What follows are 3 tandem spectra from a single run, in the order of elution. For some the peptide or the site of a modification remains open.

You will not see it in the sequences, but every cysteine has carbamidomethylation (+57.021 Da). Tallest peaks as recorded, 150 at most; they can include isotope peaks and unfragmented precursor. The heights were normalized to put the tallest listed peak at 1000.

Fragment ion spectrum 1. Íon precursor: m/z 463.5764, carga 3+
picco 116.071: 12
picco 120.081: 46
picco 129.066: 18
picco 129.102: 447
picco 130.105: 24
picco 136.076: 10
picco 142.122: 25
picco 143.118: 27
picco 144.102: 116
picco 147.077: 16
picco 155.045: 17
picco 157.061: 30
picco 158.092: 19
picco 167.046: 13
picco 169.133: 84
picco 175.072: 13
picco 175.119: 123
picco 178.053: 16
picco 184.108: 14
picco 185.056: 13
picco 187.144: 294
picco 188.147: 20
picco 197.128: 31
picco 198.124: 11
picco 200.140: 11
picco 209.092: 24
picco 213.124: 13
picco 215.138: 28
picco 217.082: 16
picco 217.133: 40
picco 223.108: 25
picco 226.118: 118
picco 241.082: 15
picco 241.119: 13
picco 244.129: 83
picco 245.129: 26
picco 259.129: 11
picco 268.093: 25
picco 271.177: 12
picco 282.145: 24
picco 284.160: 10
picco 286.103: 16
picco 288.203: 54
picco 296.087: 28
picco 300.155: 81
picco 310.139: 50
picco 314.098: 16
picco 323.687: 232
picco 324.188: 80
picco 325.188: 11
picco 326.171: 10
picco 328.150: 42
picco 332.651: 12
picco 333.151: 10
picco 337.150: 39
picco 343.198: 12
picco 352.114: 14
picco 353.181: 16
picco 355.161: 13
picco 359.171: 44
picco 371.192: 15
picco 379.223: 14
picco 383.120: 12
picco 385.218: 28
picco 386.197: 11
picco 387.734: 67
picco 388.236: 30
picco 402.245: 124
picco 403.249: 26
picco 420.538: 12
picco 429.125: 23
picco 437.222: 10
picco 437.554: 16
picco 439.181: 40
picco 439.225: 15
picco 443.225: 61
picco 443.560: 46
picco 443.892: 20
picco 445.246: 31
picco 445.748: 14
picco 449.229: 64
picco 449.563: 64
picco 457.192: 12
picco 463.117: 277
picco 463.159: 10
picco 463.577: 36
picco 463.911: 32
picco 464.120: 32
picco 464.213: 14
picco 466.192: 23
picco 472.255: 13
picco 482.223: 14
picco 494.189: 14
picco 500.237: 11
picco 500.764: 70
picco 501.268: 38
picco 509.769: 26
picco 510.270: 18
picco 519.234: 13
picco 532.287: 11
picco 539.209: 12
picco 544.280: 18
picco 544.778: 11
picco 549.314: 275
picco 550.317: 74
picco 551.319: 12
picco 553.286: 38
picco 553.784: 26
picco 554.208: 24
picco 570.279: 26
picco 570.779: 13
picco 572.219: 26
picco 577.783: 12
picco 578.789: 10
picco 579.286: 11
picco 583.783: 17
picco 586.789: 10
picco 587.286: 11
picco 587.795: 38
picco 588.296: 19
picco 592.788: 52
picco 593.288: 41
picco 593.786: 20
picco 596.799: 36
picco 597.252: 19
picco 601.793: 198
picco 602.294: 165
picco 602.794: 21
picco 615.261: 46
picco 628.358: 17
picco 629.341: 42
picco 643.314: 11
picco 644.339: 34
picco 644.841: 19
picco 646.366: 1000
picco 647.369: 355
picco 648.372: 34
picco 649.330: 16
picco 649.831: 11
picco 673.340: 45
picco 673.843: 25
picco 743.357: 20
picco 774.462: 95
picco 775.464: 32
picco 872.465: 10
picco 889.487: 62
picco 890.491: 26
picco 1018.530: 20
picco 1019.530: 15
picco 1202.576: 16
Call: TISS[Dehydrated]EDKPFNLR
P(correct): 45%
Next best: TIS[Dehydrated]SEDKPFNLR (prob. 40%)
Fragment assignments for the first candidate: 646.366 y5, 647.369 y5 iso1, 187.144 a2, 549.314 y4, 323.687 y5++, 402.245 y3, 175.119 y1, 774.462 y6, 244.129 internal DK, 324.188 y5++ iso1, 550.317 y4 iso1, 500.764 y8-H2O++, 387.734 y6++, 889.487 y7, 288.203 y2, 615.261 b6, 120.081 immonium F, 359.171 internal PFN, 629.341 y5-NH3, 217.133 internal PF-CO, 501.268 y8-H2O++ iso1, 587.795 y10++, 463.577 parent+++, 644.339 y11++, 648.372 y5 iso2, 463.911 parent+++ iso1, 775.464 y6 iso1, 445.246 y7++, 197.128 b2-H2O, 157.061 internal SS[Dehydrated], 388.236 y6++ iso1, 296.087 internal S[Dehydrated]ED-H2O, 385.218 y3-NH3, 215.138 b2, 245.129 internal PF, 890.491 y7 iso1, 509.769 y8++, 403.249 y3 iso1, 268.093 internal SS[Dehydrated]E-H2O, 1018.530 y8, 743.357 b7, 188.147 a2 iso1, 644.841 y11++ iso1, 158.092 y1-NH3, 597.252 b6-H2O, 588.296 y10++ iso1, 510.270 y8++ iso1, 544.280 y9++, 129.066 internal SS[Dehydrated]-CO, 286.103 internal SS[Dehydrated]E, 314.098 internal S[Dehydrated]ED, 353.181 b4-H2O, 1019.530 y8 iso1, 371.192 b4, 482.223 b5-H2O, 379.223 y6-NH3++, 445.748 y7++ iso1, 472.255 internal PFNL, 551.319 y4 iso2, 343.198 a4, 271.177 y2-NH3, 544.778 y9++ iso1, 500.237 b5, 579.286 y10-NH3++, 532.287 y4-NH3, 284.160 b3-H2O, 872.465 y7-NH3

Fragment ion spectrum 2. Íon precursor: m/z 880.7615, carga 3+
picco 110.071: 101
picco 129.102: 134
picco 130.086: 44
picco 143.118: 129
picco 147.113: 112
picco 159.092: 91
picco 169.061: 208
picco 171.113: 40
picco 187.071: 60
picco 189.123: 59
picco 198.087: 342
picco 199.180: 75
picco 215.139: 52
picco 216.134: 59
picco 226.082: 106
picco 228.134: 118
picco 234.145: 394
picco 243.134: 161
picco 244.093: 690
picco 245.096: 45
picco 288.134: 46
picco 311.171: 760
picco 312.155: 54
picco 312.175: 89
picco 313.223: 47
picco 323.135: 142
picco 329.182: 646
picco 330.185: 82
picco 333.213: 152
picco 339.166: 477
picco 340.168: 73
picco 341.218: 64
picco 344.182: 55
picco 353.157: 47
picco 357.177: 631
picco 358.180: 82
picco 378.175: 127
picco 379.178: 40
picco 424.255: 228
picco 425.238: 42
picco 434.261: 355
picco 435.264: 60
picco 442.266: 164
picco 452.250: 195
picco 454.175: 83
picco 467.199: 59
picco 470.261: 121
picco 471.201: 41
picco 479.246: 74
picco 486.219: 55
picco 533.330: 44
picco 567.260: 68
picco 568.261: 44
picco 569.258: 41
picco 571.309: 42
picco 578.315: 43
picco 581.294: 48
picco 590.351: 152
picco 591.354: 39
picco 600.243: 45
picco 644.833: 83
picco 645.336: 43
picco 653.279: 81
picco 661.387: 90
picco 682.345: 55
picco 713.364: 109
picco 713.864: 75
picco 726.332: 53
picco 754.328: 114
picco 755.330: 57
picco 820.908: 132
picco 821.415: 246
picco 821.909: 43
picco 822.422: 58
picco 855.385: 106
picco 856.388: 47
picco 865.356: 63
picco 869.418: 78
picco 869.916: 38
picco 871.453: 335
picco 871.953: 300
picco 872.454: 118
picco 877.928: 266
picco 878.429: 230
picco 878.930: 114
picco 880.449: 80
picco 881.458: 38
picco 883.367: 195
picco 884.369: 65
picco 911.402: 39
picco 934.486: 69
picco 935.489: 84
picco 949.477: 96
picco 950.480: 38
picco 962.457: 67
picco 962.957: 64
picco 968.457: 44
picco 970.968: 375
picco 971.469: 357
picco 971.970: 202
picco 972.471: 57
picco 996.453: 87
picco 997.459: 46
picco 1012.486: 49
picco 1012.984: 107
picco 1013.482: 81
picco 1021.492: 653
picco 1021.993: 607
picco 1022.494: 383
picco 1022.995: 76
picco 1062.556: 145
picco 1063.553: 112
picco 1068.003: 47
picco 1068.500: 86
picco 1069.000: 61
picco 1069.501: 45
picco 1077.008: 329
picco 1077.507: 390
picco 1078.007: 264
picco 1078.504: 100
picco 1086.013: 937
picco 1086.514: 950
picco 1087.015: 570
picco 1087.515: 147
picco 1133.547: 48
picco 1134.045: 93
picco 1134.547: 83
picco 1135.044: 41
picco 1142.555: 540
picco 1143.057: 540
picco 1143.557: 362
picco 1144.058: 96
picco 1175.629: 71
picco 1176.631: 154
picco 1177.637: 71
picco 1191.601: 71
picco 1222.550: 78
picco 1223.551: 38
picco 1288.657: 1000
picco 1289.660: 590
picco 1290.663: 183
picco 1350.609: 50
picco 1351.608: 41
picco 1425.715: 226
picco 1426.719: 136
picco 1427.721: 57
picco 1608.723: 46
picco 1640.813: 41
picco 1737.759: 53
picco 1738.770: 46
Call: EGGLIETWNSQHPELQCAGVTVSK
P(correct): 99%
Monoisotopic mass: 2639.2650 Da
Fragment assignments: 1288.657 y12, 1086.514 y19++ iso1, 1086.013 y19++, 244.093 b3, 1021.492 y18++, 329.182 a4, 357.177 b4, 1021.993 y18++ iso1, 1289.660 y12 iso1, 1087.015 y19++ iso2, 1143.057 y20++ iso1, 1142.555 y20++, 339.166 b4-H2O, 234.145 y2, 1077.507 y19-H2O++ iso1, 1022.494 y18++ iso2, 970.968 y17++, 1143.557 y20++ iso2, 971.469 y17++ iso1, 434.261 y4, 1077.008 y19-H2O++, 877.928 y16++, 1078.007 y19-H2O++ iso2, 821.415 y8, 878.429 y16++ iso1, 1425.715 y13, 169.061 b2-H2O, 971.970 y17++ iso2, 452.250 b5-H2O, 1290.663 y12 iso2, 442.266 a5, 243.134 internal IE, 333.213 y3, 590.351 y6, 1087.515 y19++ iso3, 1062.556 y10, 1426.719 y13 iso1, 129.102 y1-H2O, 820.908 y15++, 143.118 internal GL-CO, 470.261 b5, 228.134 internal GGL, 878.930 y16++ iso2, 147.113 y1, 1063.553 y10 iso1, 713.364 y13++, 1012.984 y18-NH3++, 226.082 b3-H2O, 110.071 immonium H, 1078.504 y19-H2O++ iso3, 1144.058 y20++ iso3, 949.477 y9, 1134.045 y20-NH3++, 159.092 immonium W, 661.387 y7, 644.833 y12++, 1134.547 y20-NH3++ iso1, 358.180 b4 iso1, 330.185 a4 iso1, 1013.482 y18-NH3++ iso1, 869.418 y16-NH3++, 1022.995 y18++ iso3, 713.864 y13++ iso1, 340.168 b4-H2O iso1, 1191.601 y11, 962.457 y17-NH3++, 341.218 internal GGLI, 962.957 y17-NH3++ iso1, 435.264 y4 iso1, 187.071 b2, 467.199 internal NSQH, 216.134 y2-H2O, 822.422 y8 iso1, 972.471 y17++ iso3, 1427.721 y13 iso2, 682.345 b7-H2O, 344.182 internal IET, 215.139 internal IE-CO, 1012.486 y18-H2O++, 1133.547 y20-H2O++, 581.294 b6-H2O, 353.157 internal SQH, 288.134 internal TW, 245.096 b3 iso1, 533.330 y5, 130.086 y1-NH3, 645.336 y12++ iso1, 1135.044 y20-NH3++ iso2, 1640.813 y15, 171.113 internal GL, 591.354 y6 iso1, 869.916 y16-NH3++ iso1, 950.480 y9 iso1

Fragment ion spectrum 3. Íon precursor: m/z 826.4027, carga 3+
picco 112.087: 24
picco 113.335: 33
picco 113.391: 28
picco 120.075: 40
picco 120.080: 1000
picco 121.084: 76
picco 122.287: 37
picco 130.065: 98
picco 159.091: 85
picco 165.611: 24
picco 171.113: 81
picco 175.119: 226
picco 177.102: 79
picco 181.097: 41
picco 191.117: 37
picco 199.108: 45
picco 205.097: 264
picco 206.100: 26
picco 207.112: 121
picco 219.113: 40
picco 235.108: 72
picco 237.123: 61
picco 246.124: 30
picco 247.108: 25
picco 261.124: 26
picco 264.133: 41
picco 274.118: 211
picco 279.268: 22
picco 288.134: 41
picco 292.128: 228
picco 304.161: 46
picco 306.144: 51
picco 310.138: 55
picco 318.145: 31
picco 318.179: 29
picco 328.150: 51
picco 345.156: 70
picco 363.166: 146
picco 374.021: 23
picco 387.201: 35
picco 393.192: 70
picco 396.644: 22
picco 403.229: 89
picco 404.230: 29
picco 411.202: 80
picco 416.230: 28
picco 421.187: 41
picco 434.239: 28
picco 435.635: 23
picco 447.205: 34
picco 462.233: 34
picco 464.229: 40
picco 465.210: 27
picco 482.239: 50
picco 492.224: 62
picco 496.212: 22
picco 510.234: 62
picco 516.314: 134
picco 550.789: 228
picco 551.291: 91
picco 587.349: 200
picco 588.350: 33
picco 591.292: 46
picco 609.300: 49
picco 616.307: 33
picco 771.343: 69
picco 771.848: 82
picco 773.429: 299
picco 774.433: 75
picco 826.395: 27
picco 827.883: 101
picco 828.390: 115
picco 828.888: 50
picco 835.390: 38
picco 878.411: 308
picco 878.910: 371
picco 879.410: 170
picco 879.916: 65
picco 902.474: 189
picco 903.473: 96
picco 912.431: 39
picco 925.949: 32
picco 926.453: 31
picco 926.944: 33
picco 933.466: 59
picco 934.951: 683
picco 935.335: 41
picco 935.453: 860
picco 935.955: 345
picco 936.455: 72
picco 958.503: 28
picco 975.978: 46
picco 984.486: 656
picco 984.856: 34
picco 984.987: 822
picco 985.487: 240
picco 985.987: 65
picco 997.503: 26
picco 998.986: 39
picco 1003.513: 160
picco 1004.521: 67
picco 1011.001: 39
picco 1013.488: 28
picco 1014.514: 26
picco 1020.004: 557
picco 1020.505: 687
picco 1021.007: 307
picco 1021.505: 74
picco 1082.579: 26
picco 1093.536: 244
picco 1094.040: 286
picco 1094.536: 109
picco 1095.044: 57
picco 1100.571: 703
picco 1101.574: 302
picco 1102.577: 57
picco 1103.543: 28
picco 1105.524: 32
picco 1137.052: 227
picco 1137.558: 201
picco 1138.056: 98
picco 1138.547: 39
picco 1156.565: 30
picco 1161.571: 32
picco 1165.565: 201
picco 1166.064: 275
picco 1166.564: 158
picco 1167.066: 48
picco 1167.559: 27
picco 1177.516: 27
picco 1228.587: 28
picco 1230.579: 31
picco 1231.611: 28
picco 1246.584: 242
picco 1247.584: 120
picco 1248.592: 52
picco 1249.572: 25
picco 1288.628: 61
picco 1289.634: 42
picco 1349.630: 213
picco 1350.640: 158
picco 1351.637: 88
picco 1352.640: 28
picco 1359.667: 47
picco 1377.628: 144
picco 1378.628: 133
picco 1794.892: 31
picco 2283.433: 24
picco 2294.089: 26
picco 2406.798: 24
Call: no reliable match

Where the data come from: Conditions of this sample: organism: Glycine max; material: soybean protein isolate; extract: alkaline extraction, acid precipitation, soluble at pH 7.2, ultrafiltration 3 kDa. The digestion used trypsin. Note that the data were acquired on Orbitrap Exploris 480 with HCD fragmentation.